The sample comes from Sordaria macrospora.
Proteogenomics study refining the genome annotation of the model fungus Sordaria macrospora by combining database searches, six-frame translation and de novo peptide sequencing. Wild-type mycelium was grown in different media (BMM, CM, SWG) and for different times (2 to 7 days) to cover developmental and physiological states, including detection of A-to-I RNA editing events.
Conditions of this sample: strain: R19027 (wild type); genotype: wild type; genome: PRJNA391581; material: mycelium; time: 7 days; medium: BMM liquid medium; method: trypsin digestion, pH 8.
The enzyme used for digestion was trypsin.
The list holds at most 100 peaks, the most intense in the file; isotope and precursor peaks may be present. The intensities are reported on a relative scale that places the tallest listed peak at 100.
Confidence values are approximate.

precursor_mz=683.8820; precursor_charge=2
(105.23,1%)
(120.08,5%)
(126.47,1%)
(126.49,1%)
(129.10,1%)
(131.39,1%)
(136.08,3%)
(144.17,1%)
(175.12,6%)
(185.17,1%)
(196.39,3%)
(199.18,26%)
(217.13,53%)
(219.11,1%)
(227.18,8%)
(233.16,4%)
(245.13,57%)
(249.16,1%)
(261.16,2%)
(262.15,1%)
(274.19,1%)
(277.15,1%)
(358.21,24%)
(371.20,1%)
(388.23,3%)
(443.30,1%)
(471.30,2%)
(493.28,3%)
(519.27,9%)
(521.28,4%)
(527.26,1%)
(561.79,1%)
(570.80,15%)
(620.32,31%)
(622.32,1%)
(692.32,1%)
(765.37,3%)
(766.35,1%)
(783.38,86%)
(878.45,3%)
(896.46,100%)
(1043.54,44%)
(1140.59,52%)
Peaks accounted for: {"175.12": "y1", "274.19": "y2", "388.23": "y3", "519.27": "y4", "620.32": "y5", "783.38": "y6", "896.46": "y7", "1043.54": "y8", "1140.59": "y9", "570.80": "y9++", "227.18": "b2", "471.30": "b4", "371.20": "y3-NH3", "765.37": "y6-H2O", "766.35": "y6-NH3", "878.45": "y7-H2O", "561.79": "y9-H2O++", "199.18": "a2", "443.30": "a4", "217.13": "internal PF-CO", "233.16": "internal FL-CO", "245.13": "internal PF", "249.16": "internal LY-CO", "261.16": "internal FL", "277.15": "internal LY", "358.21": "internal IPF", "521.28": "internal PFLY", "622.32": "internal PFLYT", "120.08": "immonium F", "136.08": "immonium Y"}
Assignment: LIPFLYTMNVR
Reliability: 0.99
PTMs: none; Backbone bonds with an ion: 9 of 10; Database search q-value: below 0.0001; From protein: alpha-glucosidase (SMACR_08406, A0A8S8ZKS2); Location: 935-945; Organism: Sordaria macrospora; Observed mass: 1365.749 Da; Order not shown by the fragments: none